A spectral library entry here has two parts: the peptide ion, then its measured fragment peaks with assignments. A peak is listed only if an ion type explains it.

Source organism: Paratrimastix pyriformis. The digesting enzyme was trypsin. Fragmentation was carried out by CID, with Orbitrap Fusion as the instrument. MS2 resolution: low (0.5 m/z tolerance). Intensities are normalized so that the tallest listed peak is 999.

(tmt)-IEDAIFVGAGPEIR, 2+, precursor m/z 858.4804
peak_mz=288.29; height=151; annotation=y2
peak_mz=315.30; height=80; annotation=a1
peak_mz=472.25; height=176; annotation=b2
peak_mz=554.18; height=84; annotation=y5-NH3
peak_mz=587.27; height=931; annotation=b3
peak_mz=588.40; height=118; annotation=b3 M+1
peak_mz=658.43; height=276; annotation=b4
peak_mz=699.25; height=297; annotation=y7
peak_mz=743.33; height=79; annotation=a5
peak_mz=771.41; height=323; annotation=b5
peak_mz=772.58; height=62; annotation=b5 M+1
peak_mz=780.54; height=89; annotation=y8-H2O
peak_mz=798.47; height=108; annotation=y8
peak_mz=849.46; height=274; annotation=precursor-H2O++
peak_mz=918.42; height=356; annotation=b6
peak_mz=945.53; height=397; annotation=y9
peak_mz=946.68; height=91; annotation=y9 M+1
peak_mz=1017.49; height=388; annotation=b7
peak_mz=1058.63; height=175; annotation=y10
peak_mz=1074.61; height=100; annotation=b8
peak_mz=1075.52; height=50; annotation=b8 M+1
peak_mz=1129.73; height=999; annotation=y11
peak_mz=1130.56; height=76; annotation=y11 M+1
peak_mz=1145.79; height=223; annotation=b9
peak_mz=1202.68; height=168; annotation=b10
peak_mz=1244.71; height=212; annotation=y12
peak_mz=1245.64; height=64; annotation=y12 M+1
peak_mz=1373.84; height=448; annotation=y13
peak_mz=1428.85; height=240; annotation=b12
peak_mz=1541.88; height=67; annotation=b13
Reliability: 99%

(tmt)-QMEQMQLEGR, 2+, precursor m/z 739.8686
peak_mz=232.19; height=278; annotation=y2
peak_mz=330.28; height=119; annotation=a1
peak_mz=344.20; height=50; annotation=y3-NH3
peak_mz=358.24; height=311; annotation=b1
peak_mz=361.13; height=52; annotation=y3
peak_mz=461.25; height=36; annotation=a2
peak_mz=474.20; height=59; annotation=y4
peak_mz=489.26; height=164; annotation=b2
peak_mz=585.29; height=43; annotation=y5-NH3
peak_mz=590.26; height=133; annotation=a3
peak_mz=602.30; height=74; annotation=y5
peak_mz=618.21; height=464; annotation=b3
peak_mz=619.39; height=37; annotation=b3 M+1
peak_mz=718.40; height=432; annotation=a4
peak_mz=728.27; height=39; annotation=b4-H2O
peak_mz=731.14; height=999; annotation=precursor-H2O++
peak_mz=733.28; height=128; annotation=y6
peak_mz=746.30; height=323; annotation=b4
peak_mz=843.37; height=43; annotation=y7-H2O
peak_mz=844.32; height=55; annotation=y7-NH3
peak_mz=860.51; height=42; annotation=b5-NH3
peak_mz=861.39; height=400; annotation=y7
peak_mz=877.41; height=256; annotation=b5
peak_mz=972.40; height=45; annotation=y8-H2O
peak_mz=977.57; height=60; annotation=a6
peak_mz=990.48; height=260; annotation=y8
peak_mz=1005.53; height=422; annotation=b6
peak_mz=1103.46; height=57; annotation=y9-H2O
peak_mz=1118.67; height=255; annotation=b7
peak_mz=1121.49; height=507; annotation=y9
peak_mz=1122.47; height=61; annotation=y9 M+1
peak_mz=1230.51; height=37; annotation=b8-NH3
peak_mz=1247.66; height=689; annotation=b8
peak_mz=1304.66; height=88; annotation=b9
Reliability: 99%

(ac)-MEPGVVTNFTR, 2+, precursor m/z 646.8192
peak_mz=276.18; height=25; annotation=y2
peak_mz=303.12; height=30; annotation=b2
peak_mz=423.26; height=25; annotation=y3
peak_mz=457.08; height=31; annotation=b4
peak_mz=486.95; height=22; annotation=y9-H2O++
peak_mz=495.75; height=999; annotation=y9++
peak_mz=528.17; height=29; annotation=a5
peak_mz=537.27; height=45; annotation=y4
peak_mz=551.25; height=33; annotation=y10-H2O++
peak_mz=556.15; height=137; annotation=b5
peak_mz=560.20; height=194; annotation=y10++
peak_mz=737.42; height=268; annotation=y6
peak_mz=990.64; height=164; annotation=y9
peak_mz=1017.49; height=26; annotation=b9
Reliability: 99%

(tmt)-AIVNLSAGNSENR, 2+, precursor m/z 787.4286
peak_mz=272.14; height=69; annotation=y2-NH3
peak_mz=273.29; height=135; annotation=a1
peak_mz=289.22; height=110; annotation=y2
peak_mz=301.36; height=354; annotation=b1
peak_mz=386.31; height=121; annotation=a2
peak_mz=414.34; height=370; annotation=b2
peak_mz=415.30; height=48; annotation=b2 M+1
peak_mz=485.45; height=55; annotation=a3
peak_mz=505.25; height=62; annotation=y4
peak_mz=513.33; height=287; annotation=b3
peak_mz=627.38; height=480; annotation=b4
peak_mz=676.23; height=126; annotation=y6
peak_mz=712.41; height=120; annotation=a5
peak_mz=740.44; height=385; annotation=b5
peak_mz=778.69; height=999; annotation=precursor-H2O++
peak_mz=827.64; height=194; annotation=b6
peak_mz=834.35; height=348; annotation=y8
peak_mz=880.57; height=86; annotation=b7-H2O
peak_mz=898.42; height=78; annotation=b7
peak_mz=947.39; height=196; annotation=y9
peak_mz=955.49; height=98; annotation=b8
peak_mz=1044.50; height=79; annotation=y10-NH3
peak_mz=1061.50; height=525; annotation=y10
peak_mz=1062.31; height=76; annotation=y10 M+1
peak_mz=1069.75; height=109; annotation=b9
peak_mz=1142.67; height=43; annotation=y11-H2O
peak_mz=1156.66; height=46; annotation=b10
peak_mz=1160.60; height=475; annotation=y11
peak_mz=1273.83; height=354; annotation=y12
peak_mz=1285.74; height=267; annotation=b11
peak_mz=1399.84; height=81; annotation=b12
peak_mz=1400.90; height=52; annotation=b12 M+1
Reliability: 99%

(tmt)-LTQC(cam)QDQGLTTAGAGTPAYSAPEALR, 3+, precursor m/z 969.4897
peak_mz=537.70; height=127; annotation=y10++
peak_mz=585.27; height=373; annotation=y5
peak_mz=586.36; height=115; annotation=y5 M+1
peak_mz=637.46; height=112; annotation=b9++
peak_mz=656.35; height=135; annotation=y6
peak_mz=743.25; height=271; annotation=y7
peak_mz=744.19; height=128; annotation=y7 M+1
peak_mz=802.52; height=526; annotation=b13++
peak_mz=837.97; height=460; annotation=b14++
peak_mz=857.36; height=90; annotation=b15-H2O++
peak_mz=866.58; height=286; annotation=b15++
peak_mz=893.56; height=133; annotation=y19-H2O++
peak_mz=916.82; height=609; annotation=b16++
peak_mz=1074.54; height=999; annotation=y10
peak_mz=1075.61; height=733; annotation=y10 M+1
peak_mz=1082.84; height=108; annotation=b19++
peak_mz=1126.22; height=168; annotation=b20++
peak_mz=1175.62; height=149; annotation=y11
peak_mz=1176.80; height=107; annotation=y11 M+1
peak_mz=1214.68; height=232; annotation=y12-H2O
peak_mz=1232.64; height=246; annotation=y12
peak_mz=1274.59; height=151; annotation=b23++
peak_mz=1342.67; height=159; annotation=y14-H2O
peak_mz=1343.64; height=106; annotation=y14-H2O M+1
peak_mz=1360.60; height=167; annotation=y14
peak_mz=1374.59; height=91; annotation=b10
peak_mz=1475.73; height=91; annotation=b11
Reliability: 99%